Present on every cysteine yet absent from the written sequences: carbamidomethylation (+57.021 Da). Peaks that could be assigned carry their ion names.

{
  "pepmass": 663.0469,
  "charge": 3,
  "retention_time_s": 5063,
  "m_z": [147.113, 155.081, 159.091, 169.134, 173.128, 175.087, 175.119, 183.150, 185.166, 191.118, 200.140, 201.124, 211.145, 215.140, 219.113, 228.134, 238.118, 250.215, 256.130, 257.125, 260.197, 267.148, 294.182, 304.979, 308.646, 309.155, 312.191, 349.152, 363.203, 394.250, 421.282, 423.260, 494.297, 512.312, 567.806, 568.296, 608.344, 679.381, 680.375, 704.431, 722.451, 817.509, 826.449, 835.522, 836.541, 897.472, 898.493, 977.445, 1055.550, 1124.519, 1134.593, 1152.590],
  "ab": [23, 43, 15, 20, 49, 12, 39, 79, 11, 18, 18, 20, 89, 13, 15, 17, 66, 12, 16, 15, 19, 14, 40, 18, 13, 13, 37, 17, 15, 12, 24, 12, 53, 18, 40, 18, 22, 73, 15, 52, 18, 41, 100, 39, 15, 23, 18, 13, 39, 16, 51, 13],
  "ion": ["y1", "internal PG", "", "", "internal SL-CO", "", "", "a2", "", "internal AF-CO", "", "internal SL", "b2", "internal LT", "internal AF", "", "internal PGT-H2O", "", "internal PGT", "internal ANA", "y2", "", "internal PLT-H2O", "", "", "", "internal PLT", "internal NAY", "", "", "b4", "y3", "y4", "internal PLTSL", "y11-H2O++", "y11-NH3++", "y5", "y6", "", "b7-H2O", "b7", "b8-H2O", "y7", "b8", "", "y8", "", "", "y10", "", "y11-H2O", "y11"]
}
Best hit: LPLPLTSLPGTAFANAYIK [very strong]
Mods: none; Theoretical neutral mass: 1986.1190 Da; Bond coverage: 13 of 18; Residues whose order the peaks leave open: L1-P2, L3-P4, L5-S7, G10-T11

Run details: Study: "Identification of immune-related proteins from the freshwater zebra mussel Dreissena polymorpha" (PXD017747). The sample analysed here came from Dreissena polymorpha. Proteolytic enzyme: trypsin. Source instrument: Q Exactive HF.